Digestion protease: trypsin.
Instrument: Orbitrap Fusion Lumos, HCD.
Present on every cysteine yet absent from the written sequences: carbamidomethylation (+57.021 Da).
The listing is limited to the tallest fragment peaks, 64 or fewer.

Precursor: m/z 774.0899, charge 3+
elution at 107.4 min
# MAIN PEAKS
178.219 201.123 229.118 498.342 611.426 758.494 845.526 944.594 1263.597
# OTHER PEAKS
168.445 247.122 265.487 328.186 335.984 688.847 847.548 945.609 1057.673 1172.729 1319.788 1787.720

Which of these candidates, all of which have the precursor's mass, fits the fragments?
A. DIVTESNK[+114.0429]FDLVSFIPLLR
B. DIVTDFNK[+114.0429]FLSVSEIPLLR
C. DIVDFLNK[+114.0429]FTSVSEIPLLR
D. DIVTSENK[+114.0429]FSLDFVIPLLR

A fits best.

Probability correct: 0.99
Annotated peaks: 498.342 [y4] | 611.426 [y5 +I] | 758.494 [y6 +F] | 845.526 [y7 +S] | 944.594 [y8 +V] | 1057.673 [y9 +L] | 1319.788 [y11 +FD] | 229.118 [b2 +DI] | 328.186 [b3 +V] | 1263.597 [b10] | 688.847 [b11++ +L] | 201.123 [a2]